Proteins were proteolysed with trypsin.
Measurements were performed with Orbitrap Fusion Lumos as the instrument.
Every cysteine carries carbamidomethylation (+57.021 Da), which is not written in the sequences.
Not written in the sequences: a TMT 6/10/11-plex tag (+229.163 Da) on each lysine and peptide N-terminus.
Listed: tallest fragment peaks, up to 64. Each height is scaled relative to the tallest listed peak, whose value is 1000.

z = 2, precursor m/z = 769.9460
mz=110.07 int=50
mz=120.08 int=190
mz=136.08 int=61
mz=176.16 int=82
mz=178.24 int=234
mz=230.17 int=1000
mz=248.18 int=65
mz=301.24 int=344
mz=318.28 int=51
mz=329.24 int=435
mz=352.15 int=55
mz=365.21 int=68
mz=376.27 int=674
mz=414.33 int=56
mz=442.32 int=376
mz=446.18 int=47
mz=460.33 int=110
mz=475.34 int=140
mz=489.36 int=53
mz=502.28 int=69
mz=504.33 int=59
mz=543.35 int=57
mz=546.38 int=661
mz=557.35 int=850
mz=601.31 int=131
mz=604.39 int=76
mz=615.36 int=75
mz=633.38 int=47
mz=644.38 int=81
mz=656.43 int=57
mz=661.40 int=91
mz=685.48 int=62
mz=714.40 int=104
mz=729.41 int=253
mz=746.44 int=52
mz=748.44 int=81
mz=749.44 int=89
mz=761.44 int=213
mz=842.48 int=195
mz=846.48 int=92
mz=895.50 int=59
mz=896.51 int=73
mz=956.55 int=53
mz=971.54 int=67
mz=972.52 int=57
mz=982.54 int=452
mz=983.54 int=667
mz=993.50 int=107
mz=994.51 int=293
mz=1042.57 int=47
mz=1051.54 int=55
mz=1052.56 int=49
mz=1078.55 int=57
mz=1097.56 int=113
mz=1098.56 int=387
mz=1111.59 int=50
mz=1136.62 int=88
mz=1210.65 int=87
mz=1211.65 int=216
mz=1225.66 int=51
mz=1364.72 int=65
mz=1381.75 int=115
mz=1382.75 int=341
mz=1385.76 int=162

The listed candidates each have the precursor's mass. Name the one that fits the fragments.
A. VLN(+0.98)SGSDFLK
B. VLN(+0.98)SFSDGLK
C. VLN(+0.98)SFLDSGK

B fits best. Matching the b and y ions to the spectrum gives 10 for A, 14 for B and 10 for C.

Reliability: 99%
Peak labels: {"230.17": "cleaved tag", "557.35": "b3", "376.27": "y1", "546.38": "y3", "982.54": "y7", "329.24": "b1", "442.32": "b2", "301.24": "a1", "120.08": "Imm-F", "1097.56": "y8", "993.50": "b7", "661.40": "y4", "1210.65": "y9", "644.38": "b4", "748.44": "y5", "895.50": "y6", "414.33": "a2", "489.36": "y2"}